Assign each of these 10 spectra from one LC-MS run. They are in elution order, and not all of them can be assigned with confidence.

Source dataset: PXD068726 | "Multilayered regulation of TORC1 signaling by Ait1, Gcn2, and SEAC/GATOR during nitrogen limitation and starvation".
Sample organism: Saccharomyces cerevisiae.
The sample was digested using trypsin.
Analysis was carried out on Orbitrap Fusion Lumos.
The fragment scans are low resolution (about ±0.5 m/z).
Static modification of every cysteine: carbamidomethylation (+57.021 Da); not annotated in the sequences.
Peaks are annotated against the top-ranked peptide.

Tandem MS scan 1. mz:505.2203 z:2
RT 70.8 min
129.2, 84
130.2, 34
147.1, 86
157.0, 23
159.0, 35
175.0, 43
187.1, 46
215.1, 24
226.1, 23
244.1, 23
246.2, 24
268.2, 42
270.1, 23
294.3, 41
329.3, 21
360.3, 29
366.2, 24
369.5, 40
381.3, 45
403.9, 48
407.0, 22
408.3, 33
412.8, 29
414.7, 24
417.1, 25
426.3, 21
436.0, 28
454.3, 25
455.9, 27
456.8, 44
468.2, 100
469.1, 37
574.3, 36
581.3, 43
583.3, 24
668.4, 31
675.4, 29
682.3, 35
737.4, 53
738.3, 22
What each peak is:
294.3: y2
381.3: y3
468.2: y4
581.3: y5
668.4: y6
175.0: b2
129.2: y1-18
737.4: y7-98
412.8: y8-98^2
157.0: b2-18
244.1: b3-98
147.1: y1 or a2
469.1: y4 M+1
738.3: y7-98 M+1
Plausible peptides:
1. SSS(+79.97)SISSFK (confidence 85%)
2. SS(+79.97)SSISSFK (confidence 5%)

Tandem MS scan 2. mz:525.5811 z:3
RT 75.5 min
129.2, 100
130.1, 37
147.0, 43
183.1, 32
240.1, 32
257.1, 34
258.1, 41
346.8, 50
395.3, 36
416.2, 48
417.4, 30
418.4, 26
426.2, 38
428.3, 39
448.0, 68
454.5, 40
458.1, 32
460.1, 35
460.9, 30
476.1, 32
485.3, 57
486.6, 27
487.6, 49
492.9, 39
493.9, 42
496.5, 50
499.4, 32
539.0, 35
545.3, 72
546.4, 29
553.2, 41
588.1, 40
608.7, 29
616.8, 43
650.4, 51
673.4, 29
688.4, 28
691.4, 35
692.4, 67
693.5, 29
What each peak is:
147.0: y1
485.3: y4
395.3: y6^2
673.4: b5
240.1: b2-98
428.3: b4-98
688.4: b6-98
129.2: a1 or y1-18
492.9: prec-98^3
Plausible peptides:
1. RT(+79.97)STFLHS(+79.97)PIQK (confidence 95%)

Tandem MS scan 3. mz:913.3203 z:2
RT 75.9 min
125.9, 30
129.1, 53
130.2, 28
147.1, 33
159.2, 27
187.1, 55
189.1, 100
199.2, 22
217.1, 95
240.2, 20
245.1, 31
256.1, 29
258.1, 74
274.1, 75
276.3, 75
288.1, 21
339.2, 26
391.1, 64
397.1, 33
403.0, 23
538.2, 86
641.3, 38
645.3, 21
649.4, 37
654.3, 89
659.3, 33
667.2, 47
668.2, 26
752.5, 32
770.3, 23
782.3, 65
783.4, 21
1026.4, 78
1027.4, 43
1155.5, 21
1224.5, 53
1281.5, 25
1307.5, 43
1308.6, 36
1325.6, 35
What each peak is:
147.1: y1
276.3: y2
391.1: y3
538.2: y4
667.2: y5
782.3: y6
1026.4: y8
1155.5: y9
217.1: b2
274.1: b3
403.0: b4
129.1: y1-18
1224.5: y10-98
1325.6: y11-98
199.2: b2-18
256.1: b3-18
189.1: a2
668.2: y5 M+1
783.4: y6 M+1
1027.4: y8 M+1
Plausible peptides:
1. SEGETS(+79.97)EDEDEFDEK (confidence 80%)
2. SEGET(+79.97)SEDEDEFDEK (confidence 20%)

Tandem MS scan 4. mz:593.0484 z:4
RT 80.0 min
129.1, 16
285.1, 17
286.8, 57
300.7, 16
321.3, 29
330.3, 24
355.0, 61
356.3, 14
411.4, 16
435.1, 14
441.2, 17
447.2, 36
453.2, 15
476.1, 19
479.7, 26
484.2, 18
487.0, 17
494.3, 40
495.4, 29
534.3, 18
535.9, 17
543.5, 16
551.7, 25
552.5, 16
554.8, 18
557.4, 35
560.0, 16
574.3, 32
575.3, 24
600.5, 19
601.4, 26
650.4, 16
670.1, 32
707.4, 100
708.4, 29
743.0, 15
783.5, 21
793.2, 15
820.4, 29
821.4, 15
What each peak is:
321.3: y3
707.4: y7
820.4: y8
535.9: y10^2
793.2: y15^2
285.1: b2
453.2: b4-18
551.7: b10-98^2
670.1: b12-98^2
447.2: b12-98^3
356.3: a3
129.1: a1 or y1-18
479.7: b12^3 or b8^2
708.4: y7 M+1
821.4: y8 M+1
Plausible peptides:
1. RKVSFS(+79.97)TANEVHIIPSSDSSK (confidence 40%)
2. RKVSFST(+79.97)ANEVHIIPSSDSSK (confidence 30%)
3. RKVS(+79.97)FSTANEVHIIPSSDSSK (confidence 30%)

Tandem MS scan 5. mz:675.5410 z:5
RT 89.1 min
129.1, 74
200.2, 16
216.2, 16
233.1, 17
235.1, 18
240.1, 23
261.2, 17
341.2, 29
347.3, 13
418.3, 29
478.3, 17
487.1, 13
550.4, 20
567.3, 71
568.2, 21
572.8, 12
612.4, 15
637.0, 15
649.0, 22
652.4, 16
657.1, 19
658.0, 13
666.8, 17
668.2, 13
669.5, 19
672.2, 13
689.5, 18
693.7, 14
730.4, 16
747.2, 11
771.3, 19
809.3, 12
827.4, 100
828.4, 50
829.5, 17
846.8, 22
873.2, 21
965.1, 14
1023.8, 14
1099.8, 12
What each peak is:
567.3: y5
730.4: y6
827.4: y7
478.3: y8^2
1099.8: y10
129.1: b2^2
240.1: b2-17
487.1: b4-98
418.3: b7-98^2
809.3: b13^2 or y7-18
672.2: prec-18^5
568.2: y5 M+1
828.4: y7 M+1
Plausible peptides:
1. QQT(+79.97)FPHNLTNLSRENLSTLGSKPYPGHTR (confidence 30%)
2. QQTFPHNLTNLSRENLS(+79.97)TLGSKPYPGHTR (confidence 20%)
3. QQTFPHNLTNLS(+79.97)RENLSTLGSKPYPGHTR (confidence 15%)
4. QQTFPHNLT(+79.97)NLSRENLSTLGSKPYPGHTR (confidence 10%)

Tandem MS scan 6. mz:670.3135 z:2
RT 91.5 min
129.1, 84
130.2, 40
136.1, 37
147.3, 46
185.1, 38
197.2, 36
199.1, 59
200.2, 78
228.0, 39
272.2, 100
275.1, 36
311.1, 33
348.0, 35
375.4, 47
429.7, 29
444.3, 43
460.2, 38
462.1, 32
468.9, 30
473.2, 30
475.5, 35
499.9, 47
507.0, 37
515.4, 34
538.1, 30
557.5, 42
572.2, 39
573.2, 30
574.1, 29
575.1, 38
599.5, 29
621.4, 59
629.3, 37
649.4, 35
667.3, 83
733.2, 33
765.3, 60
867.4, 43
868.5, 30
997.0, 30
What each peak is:
272.2: y2
765.3: y6
228.0: b2
462.1: b4
575.1: b5
667.3: y6-98
867.4: y8-98
200.2: a2
621.4: prec-98^2
868.5: y8-98 M+1
Plausible peptides:
1. NLM(+15.99)SLPTNT(+79.97)PR (confidence 80%)
2. NLM(+15.99)SLPT(+79.97)NTPR (confidence 20%)

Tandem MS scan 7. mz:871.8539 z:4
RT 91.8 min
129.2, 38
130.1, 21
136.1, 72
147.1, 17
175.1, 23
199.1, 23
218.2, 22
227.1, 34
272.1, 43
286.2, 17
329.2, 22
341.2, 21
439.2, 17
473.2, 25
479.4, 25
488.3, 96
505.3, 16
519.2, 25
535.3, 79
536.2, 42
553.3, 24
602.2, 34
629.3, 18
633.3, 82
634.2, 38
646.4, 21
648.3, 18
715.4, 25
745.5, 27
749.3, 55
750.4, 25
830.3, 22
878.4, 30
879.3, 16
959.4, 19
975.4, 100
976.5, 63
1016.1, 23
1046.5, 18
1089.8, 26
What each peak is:
147.1: y1
218.2: y2
519.2: y5
648.3: y6
749.3: y7
878.4: y8
975.4: y9
488.3: y9^2
1046.5: y10
473.2: b5
602.2: b6
715.4: b7
830.3: b8
959.4: b9
129.2: y1-18
329.2: y3-18
341.2: b4-17
1016.1: b19-98^2
1089.8: b29^3 or b20-98^2
136.1: imm Y
750.4: y7 M+1
879.3: y8 M+1
976.5: y9 M+1
Plausible peptides:
1. GGKDDEIDEEDDS(+79.97)EEAKADFYAPETEGDEAK (confidence 85%)

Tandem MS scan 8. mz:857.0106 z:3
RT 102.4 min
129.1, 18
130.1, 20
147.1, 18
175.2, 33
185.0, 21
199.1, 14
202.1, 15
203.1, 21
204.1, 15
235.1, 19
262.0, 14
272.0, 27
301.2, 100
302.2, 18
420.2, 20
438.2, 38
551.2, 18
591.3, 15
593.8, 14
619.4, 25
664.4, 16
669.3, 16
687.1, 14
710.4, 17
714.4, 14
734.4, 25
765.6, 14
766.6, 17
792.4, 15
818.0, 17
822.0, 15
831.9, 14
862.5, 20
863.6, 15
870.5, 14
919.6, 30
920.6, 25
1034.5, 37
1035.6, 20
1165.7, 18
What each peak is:
147.1: y1
301.2: y3
438.2: y4
664.4: y6
862.5: y8
919.6: y9
1034.5: y10
1165.7: y11
203.1: b2
129.1: y1-18
130.1: y1-17
420.2: y4-18
185.0: b2-18
272.0: b3-18
175.2: a2
262.0: a3
1035.6: y10 M+1
Plausible peptides:
1. DSSNSEDS(+79.97)EDEEMDGPTLLHPGK (confidence 50%)
2. DSSNS(+79.97)EDSEDEEMDGPTLLHPGK (confidence 30%)
3. DSS(+79.97)NSEDSEDEEMDGPTLLHPGK (confidence 15%)

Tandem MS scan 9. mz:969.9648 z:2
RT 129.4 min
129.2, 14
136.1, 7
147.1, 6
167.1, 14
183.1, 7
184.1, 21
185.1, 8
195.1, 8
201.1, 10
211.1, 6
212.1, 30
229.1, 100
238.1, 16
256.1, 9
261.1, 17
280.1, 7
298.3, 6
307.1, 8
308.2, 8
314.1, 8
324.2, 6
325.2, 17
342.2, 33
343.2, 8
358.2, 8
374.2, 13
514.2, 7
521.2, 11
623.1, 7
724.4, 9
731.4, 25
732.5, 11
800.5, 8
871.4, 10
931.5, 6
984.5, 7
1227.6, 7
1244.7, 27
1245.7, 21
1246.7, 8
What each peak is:
147.1: y1
261.1: y2
374.2: y3
521.2: y4
731.4: y6
229.1: b2
342.2: b3
129.2: y1-18
800.5: y7-98
931.5: y8-98
1227.6: y10-18
1244.7: y11-98
211.1: b2-18
212.1: b2-17
324.2: b3-18
325.2: b3-17
201.1: a2
314.1: a3
732.5: y6 M+1
1245.7: y11-98 M+1
Plausible peptides:
1. NNLPSAPSEMS(+79.97)PLFLNK (confidence 95%)

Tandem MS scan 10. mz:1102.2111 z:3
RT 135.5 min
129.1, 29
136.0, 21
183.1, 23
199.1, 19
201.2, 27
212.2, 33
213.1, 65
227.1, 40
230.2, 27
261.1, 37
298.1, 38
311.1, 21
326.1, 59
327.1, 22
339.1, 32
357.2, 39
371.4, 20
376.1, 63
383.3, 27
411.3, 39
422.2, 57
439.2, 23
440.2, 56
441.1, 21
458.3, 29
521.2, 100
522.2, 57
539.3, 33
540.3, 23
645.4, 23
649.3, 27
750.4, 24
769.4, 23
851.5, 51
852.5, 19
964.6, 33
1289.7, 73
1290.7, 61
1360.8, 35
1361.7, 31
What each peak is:
261.1: y2
521.2: y4
649.3: y5
750.4: y6
851.5: y7
964.6: y8
1289.7: y11
645.4: y11^2
1360.8: y12
357.2: b3
458.3: b4
129.1: y1-18
440.2: b4-18
539.3: b5-18
201.2: a2
136.0: imm Y
441.1: b4-18 M+1
852.5: y7 M+1
1290.7: y11 M+1
1361.7: y12 M+1
Plausible peptides:
1. EVQTVTWTLCGT(+79.97)PDYIAPEVITTKPYNK (confidence 60%)
2. EVQTVTWT(+79.97)LCGTPDYIAPEVITTKPYNK (confidence 15%)
3. EVQTVT(+79.97)WTLCGTPDYIAPEVITTKPYNK (confidence 5%)